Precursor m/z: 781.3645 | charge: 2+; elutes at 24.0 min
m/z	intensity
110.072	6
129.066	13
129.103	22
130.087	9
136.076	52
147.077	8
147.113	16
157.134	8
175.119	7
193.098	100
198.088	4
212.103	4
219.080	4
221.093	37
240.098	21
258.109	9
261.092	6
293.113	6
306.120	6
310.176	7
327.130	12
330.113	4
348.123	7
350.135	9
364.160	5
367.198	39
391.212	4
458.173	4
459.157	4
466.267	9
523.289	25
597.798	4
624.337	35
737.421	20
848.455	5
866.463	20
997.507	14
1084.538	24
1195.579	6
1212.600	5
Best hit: GYEQSMEITGVGYK (near certain)
Modifications: none; Chemical formula: C68H104N16O24S; Theoretical neutral mass: 1560.7130 Da; Mass error: +0.9 ppm; Share of listed intensity explained: 86%; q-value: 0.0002; Taxon: Nitrospira moscoviensis; Precursor neutral mass: 1560.714 Da; Order taken from the database: G1-Y2
Explained peaks:
110.072	6	unassigned
129.066	13	unassigned
129.103	22	y1-H2O
130.087	9	y1-NH3
136.076	52	Imm-Y
147.077	8	unassigned
147.113	16	y1
157.134	8	unassigned
175.119	7	unassigned
193.098	100	a2
198.088	4	unassigned
212.103	4	unassigned
219.080	4	int(SM)
221.093	37	b2
240.098	21	int(EQ-H2O)
258.109	9	int(EQ)
261.092	6	int(ME)
293.113	6	int(YE)
306.120	6	unassigned
310.176	7	y2
327.130	12	unassigned
330.113	4	int(SME-H2O)
348.123	7	int(SME)
350.135	9	b3
364.160	5	unassigned
367.198	39	y3
391.212	4	unassigned
458.173	4	unassigned
459.157	4	unassigned
466.267	9	y4
523.289	25	y5
597.798	4	y11-H2O++
624.337	35	y6
737.421	20	y7
848.455	5	y8-H2O
866.463	20	y8
997.507	14	y9
1084.538	24	y10
1195.579	6	y11-NH3
1212.600	5	y11

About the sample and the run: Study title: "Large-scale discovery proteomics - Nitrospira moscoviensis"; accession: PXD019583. The sample material stems from Nitrospira moscoviensis. Conditions of this sample: strain: M-1; genome: NZ_CP011801.1; material: cells; medium: NOB mineral salts medium with nitrite; setting: membrane bioreactor, steady state; extract: membrane protein fraction (DDM solubilised). Enzyme used for proteolysis: trypsin. Instrument | Q Exactive.